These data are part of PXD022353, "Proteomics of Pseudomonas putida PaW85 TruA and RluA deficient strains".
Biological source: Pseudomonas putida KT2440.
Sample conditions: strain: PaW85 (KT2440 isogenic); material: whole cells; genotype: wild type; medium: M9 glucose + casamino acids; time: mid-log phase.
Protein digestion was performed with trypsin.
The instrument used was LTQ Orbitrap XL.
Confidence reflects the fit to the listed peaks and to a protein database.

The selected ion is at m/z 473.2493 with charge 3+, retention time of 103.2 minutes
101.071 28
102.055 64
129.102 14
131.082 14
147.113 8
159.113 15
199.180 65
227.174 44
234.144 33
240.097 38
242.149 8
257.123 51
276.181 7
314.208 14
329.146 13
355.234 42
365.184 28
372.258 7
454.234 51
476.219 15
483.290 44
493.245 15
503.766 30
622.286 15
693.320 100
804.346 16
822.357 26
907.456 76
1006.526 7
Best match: IIQQLEAEQMSK (confidence 0.50); or IIQQIEAEQMSK (confidence 0.50)
I/L variants: identical fragment masses.
Observed mass: 1416.726 Da
Interpreted peaks for the first candidate:
y6 693.320
a2 199.180
E immonium 102.055
QQ internal 257.123
b4 483.290
b2 227.174
b3 355.234
y2 234.144
Q immonium 101.071
y3 365.184
y7 822.357
y7-18 804.346
y5 622.286
y4-17 476.219
y4 493.245
y1-18 129.102
AEQ internal 329.146
IQ internal 242.149
y1 147.113